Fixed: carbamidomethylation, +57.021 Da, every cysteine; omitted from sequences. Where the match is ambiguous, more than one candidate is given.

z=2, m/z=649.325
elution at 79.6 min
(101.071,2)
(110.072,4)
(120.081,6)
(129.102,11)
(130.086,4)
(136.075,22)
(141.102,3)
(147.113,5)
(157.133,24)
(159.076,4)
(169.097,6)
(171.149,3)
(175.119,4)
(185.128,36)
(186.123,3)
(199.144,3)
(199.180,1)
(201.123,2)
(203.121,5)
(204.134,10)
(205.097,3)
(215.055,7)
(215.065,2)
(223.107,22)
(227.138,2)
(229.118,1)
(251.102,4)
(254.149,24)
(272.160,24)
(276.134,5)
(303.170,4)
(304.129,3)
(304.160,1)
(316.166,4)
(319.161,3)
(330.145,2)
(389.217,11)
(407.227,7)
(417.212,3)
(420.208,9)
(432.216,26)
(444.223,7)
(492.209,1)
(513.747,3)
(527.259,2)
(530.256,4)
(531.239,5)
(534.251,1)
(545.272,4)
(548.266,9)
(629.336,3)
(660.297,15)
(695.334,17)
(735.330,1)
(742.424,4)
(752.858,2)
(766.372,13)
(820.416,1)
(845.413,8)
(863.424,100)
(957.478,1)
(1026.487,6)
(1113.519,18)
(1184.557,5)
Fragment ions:
101.071 imm(Q)
120.081 imm(F)
129.102 y1-H2O
130.086 y1-NH3
136.075 imm(Y)
141.102 int PA-CO
147.113 y1
157.133 a2
159.076 int AS
169.097 int PA
185.128 b2
186.123 y2-H2O
204.134 y2
223.107 int SY-CO
251.102 int SY
254.149 b3-H2O
272.160 b3
276.134 int FQ
316.166 int PAF
319.161 y3
417.212 b4-H2O
420.208 y4
432.216 y8^2
444.223 int PAFQ
492.209 int FQTD
513.747 y9^2
530.256 y5-H2O
531.239 y5-NH3
545.272 int PAFQT
548.266 y5
660.297 int PAFQTD
695.334 y6
766.372 y7
845.413 y8-H2O
863.424 y8
1026.487 y9
1113.519 y10
1184.557 y11
Proposed peptide: LASYPAFQTDGK (99%)
PTMs: none; Chemical formula: C59H88N14O19; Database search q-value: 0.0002; Measured neutral mass: 1296.635 Da

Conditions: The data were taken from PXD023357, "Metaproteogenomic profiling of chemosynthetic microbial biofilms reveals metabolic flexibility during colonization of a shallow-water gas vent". Conditions of this sample: organism: microbial mat metagenome (Epsilon- and Gammaproteobacteria); material: filamentous microbial biofilm; setting: shallow-water marine gas vent, about 3 m depth; extract: total protein, Laemmli buffer and urea, in-gel trypsin digest; method: label-free nanoLC-MS/MS, C18, Q Exactive HF, data-dependent acquisition. Peptides were generated by digestion with trypsin.